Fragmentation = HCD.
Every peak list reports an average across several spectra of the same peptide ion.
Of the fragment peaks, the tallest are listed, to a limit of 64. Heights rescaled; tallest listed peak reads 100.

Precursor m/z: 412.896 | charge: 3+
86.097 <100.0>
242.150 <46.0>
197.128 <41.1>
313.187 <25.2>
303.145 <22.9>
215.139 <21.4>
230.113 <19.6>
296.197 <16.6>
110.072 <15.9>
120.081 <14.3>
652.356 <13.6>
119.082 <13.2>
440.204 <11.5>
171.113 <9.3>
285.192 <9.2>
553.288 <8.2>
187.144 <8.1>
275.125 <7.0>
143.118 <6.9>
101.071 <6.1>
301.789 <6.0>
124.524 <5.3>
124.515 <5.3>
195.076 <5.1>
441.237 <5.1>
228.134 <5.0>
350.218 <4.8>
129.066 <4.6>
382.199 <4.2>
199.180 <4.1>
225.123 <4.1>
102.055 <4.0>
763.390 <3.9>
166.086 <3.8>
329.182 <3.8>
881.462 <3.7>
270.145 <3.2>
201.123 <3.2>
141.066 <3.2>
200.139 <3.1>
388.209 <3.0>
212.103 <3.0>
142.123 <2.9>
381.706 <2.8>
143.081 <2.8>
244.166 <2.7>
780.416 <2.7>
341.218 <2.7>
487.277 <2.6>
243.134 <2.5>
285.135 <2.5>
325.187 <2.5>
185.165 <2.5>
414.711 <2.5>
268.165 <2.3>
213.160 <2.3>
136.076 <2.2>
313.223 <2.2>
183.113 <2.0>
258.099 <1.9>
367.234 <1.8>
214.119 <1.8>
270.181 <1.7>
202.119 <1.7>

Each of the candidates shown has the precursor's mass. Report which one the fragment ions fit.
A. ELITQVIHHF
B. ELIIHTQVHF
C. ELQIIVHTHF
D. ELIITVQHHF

A, i.e. ELITQVIHHF. How many b and y ions match? 9 for A, 5 for B, 3 for C and 6 for D.

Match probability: 99%
Identified fragments:
| m/z | ion |
|---|---|
| 86.10 | imm(L/I) |
| 101.07 | imm(Q) |
| 102.06 | a1 |
| 110.07 | imm(H) |
| 120.08 | imm(F) |
| 166.09 | y1 |
| 185.17 | internal VI-28 |
| 200.14 | internal QV-28 |
| 202.12 | internal TQ-28 |
| 212.10 | internal TQ-18 |
| 213.16 | internal VI |
| 215.14 | a2 |
| 225.12 | b2-18 |
| 228.13 | internal QV |
| 230.11 | internal TQ |
| 243.13 | b2 |
| 275.13 | internal HH |
| 285.14 | y2-18 |
| 303.15 | y2 |
| 329.18 | internal TQV |
| 341.22 | internal QVI |
| 350.22 | internal VIH |
| 382.20 | y6-17^2 |
| 388.21 | internal IHH |
| 440.20 | y3 |
| 441.24 | y7^2 |
| 487.28 | internal VIHH |
| 553.29 | y4 |
| 652.36 | y5 |
| 763.39 | y6-17 |
| 780.42 | y6 |
| 881.46 | y7 |